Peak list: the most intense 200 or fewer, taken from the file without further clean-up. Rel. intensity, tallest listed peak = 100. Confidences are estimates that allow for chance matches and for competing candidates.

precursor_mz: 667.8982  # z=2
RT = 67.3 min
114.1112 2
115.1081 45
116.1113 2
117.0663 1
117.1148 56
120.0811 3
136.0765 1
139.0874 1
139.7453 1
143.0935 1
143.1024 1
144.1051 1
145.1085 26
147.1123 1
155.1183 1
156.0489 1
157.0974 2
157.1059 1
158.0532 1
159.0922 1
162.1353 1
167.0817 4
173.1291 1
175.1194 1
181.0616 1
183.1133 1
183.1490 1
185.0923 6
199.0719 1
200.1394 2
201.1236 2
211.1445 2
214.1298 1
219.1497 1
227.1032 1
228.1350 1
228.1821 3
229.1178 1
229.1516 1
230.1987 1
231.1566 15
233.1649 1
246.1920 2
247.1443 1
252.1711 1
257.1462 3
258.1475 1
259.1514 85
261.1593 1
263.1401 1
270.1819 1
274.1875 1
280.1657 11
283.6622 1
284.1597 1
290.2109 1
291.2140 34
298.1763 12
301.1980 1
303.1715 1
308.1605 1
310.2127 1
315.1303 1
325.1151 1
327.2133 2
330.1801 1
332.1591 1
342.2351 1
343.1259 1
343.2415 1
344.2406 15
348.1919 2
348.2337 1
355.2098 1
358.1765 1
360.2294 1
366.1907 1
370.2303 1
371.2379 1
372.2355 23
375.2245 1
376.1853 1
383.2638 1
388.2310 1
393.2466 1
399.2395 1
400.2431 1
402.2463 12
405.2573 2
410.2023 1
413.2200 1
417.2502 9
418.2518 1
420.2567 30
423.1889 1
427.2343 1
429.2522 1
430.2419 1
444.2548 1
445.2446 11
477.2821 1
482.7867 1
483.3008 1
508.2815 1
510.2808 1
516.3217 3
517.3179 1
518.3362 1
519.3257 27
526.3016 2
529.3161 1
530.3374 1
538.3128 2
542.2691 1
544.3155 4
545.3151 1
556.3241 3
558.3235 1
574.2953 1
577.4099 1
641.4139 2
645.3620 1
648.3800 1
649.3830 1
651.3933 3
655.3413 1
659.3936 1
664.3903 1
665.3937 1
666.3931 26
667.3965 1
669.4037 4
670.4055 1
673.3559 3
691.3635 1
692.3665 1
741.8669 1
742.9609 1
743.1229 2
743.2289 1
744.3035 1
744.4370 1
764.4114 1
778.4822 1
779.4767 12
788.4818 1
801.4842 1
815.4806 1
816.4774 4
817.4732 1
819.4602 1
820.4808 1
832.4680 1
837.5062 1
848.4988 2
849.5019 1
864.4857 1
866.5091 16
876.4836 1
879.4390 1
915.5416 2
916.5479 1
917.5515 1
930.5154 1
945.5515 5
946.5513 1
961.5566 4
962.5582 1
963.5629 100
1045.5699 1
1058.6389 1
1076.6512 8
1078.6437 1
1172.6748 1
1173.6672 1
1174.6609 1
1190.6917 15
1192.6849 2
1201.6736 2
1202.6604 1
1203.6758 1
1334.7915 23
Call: [+144.1021]-NIPSLFVEK[+144.1021] [very high]
Modified residues: an iTRAQ 4-plex tag on the N-terminus and an iTRAQ 4-plex tag on K9
Chemical formula: C57[13C]6H103N13[15N]2O16
Error: -2.3 ppm
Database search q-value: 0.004
Peptide ends: one end was not made by the enzyme
Assignments: 291.2140 y1 | 420.2567 y2 | 519.3257 y3 | 779.4767 y5 | 866.5091 y6 | 963.5629 y7 | 1076.6512 y8 | 259.1514 b1 | 372.2355 b2 | 556.3241 b4 | 816.4774 b6 | 915.5416 b7 | 274.1875 y1-NH3 | 402.2463 y2-H2O | 648.3800 y4-H2O | 848.4988 y6-H2O | 945.5515 y7-H2O | 1058.6389 y8-H2O | 355.2098 b2-NH3 | 538.3128 b4-H2O | 651.3933 b5-H2O | 231.1566 a1 | 344.2406 a2 | 788.4818 a6 | 1334.7915 prec | 157.0974 int(PS-CO) | 167.0817 int(PS-H2O) | 173.1291 int(SL-CO) | 183.1133 int(SL-H2O) | 183.1490 int(IP-CO) | 185.0923 int(PS) | 201.1236 int(SL) | 211.1445 int(IP) | 219.1497 int(FV-CO) | 229.1178 int(VE) | 233.1649 int(LF-CO) | 247.1443 int(FV) | 261.1593 int(LF) | 280.1657 int(IPS-H2O) | 298.1763 int(IPS) | 330.1801 int(SLF-H2O) | 348.1919 int(SLF) | 358.1765 int(FVE-H2O) | 360.2294 int(LFV) | 376.1853 int(FVE) | 445.2446 int(PSLF) | 544.3155 int(PSLFV) | 673.3559 int(PSLFVE) | 120.0811 immonium F | 145.1085 intact tag | 114.1112 tag reporter | 115.1081 tag reporter | 116.1113 tag reporter | 117.1148 tag reporter | 545.3151 int(PSLFV) isotope | 649.3830 y4-H2O isotope | 849.5019 y6-H2O isotope | 916.5479 b7 isotope | 917.5515 b7 2nd isotope | 946.5513 y7-H2O isotope

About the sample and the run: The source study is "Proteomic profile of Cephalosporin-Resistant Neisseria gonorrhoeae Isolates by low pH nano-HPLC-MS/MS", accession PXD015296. Sample source (organism): Neisseria gonorrhoeae. The study compares the whole-cell proteomes of three extended-spectrum cephalosporin-resistant Neisseria gonorrhoeae clinical isolates with the susceptible reference strain ATCC 49226 to explore resistance mechanisms. All four strains were labelled with iTRAQ 4plex, mixed, and fractionated by high-pH reversed-phase chromatography before low-pH nano-LC-MS/MS. The sample: material: cells; medium: GC agar; time: 20 h growth; extract: whole-cell lysate, tryptic peptides; itraq channels: reference strain ATCC 49226 (114) and three cephalosporin-resistant clinical isolates (115, 116, 117). Proteolysis was carried out with trypsin. Instrument = Q Exactive.